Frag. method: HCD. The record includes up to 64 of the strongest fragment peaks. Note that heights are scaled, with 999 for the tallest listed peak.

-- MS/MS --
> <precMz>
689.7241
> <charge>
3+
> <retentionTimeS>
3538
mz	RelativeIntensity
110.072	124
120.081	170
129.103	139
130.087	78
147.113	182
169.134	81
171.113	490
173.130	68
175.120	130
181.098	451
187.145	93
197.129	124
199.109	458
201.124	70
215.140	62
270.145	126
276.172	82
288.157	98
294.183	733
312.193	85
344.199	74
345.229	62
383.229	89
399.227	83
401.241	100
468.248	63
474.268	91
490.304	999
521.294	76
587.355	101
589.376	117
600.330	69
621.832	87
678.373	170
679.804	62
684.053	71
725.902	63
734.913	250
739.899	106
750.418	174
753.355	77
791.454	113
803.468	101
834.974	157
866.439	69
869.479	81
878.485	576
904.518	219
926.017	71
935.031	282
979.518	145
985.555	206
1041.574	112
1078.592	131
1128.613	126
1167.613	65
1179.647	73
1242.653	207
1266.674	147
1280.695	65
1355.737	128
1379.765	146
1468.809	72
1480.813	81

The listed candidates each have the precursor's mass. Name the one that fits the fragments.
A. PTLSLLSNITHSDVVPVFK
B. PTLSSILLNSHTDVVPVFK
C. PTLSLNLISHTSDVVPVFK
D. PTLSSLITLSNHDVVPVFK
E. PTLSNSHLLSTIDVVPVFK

Selected: B, PTLSSILLNSHTDVVPVFK. Match counts for b and y ions: 17 for A, 25 for B, 15 for C, 19 for D and 14 for E.

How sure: secure, 99%
Identified fragments: 110.072 -> Imm-H | 120.081 -> Imm-F | 129.103 -> y1-H2O | 130.087 -> y1-NH3 | 147.113 -> y1 | 171.113 -> a2 | 173.130 -> int. LS-CO | 181.098 -> b2-H2O | 187.145 -> int. TL-CO | 197.129 -> y3++ | 199.109 -> b2 | 201.124 -> int. LS | 215.140 -> int. TL | 270.145 -> int. LSS-H2O | 276.172 -> y2-H2O | 288.157 -> int. LSS | 294.183 -> y2 | 312.193 -> b3 | 344.199 -> int. PVF | 399.227 -> b4 | 401.241 -> int. LSSI | 468.248 -> b5-H2O | 490.304 -> y4 | 521.294 -> y9++ | 589.376 -> y5 | 621.832 -> y11++ | 678.373 -> y12++ | 684.053 -> p-NH3+++ | 725.902 -> y13-H2O++ | 734.913 -> y13++ | 739.899 -> b14++ | 791.454 -> y14++ | 803.468 -> y7 | 834.974 -> y15++ | 869.479 -> y16-H2O++ | 878.485 -> y16++ | 904.518 -> y8 | 926.017 -> y17-H2O++ | 935.031 -> y17++ | 985.555 -> y18++ | 1041.574 -> y9 | 1128.613 -> y10 | 1242.653 -> y11 | 1355.737 -> y12 | 1468.809 -> y13